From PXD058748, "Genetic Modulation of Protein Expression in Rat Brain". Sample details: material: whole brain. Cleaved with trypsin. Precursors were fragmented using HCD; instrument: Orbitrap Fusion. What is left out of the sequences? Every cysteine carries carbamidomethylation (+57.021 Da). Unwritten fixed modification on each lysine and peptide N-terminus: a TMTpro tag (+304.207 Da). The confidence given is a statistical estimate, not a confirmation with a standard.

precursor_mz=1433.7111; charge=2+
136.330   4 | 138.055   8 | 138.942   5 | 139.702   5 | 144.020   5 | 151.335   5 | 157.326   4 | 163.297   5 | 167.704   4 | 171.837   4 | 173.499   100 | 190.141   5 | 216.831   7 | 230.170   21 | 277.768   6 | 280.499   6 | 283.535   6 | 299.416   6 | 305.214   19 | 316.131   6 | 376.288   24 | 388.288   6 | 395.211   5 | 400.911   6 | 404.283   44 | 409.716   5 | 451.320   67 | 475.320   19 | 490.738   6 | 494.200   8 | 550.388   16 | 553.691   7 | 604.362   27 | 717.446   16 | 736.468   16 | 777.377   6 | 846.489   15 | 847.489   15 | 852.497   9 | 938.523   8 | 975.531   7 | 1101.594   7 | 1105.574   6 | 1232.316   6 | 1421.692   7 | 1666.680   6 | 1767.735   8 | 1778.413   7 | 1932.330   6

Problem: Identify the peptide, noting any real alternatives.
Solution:
1. VAELEEEQSQGSSSYSDWVK, almost certain, 99%

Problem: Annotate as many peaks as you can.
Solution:
m/z 451.320: y1
m/z 404.283: b1
m/z 604.362: b3
m/z 376.288: a1
m/z 305.214: cleaved tag
m/z 475.320: b2
m/z 736.468: y3
m/z 550.388: y2
m/z 717.446: b4
m/z 847.489: b5 13C
m/z 846.489: b5
m/z 938.523: y5
m/z 975.531: b6
m/z 1101.594: y6

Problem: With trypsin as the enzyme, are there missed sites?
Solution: None were missed.

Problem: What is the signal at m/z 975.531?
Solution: Ion: b6. m/z: 975.531. Corresponds to the first 6 residues (VAELEE), charge 1+.

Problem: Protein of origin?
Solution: Microtubule-associated protein 1A (Map1a, P34926), residues 106 to 125; the same sequence is also encoded elsewhere (other genes: 2).

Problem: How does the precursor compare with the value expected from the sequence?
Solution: The m/z should be 1433.7155 in theory, so the error is -3.1 ppm.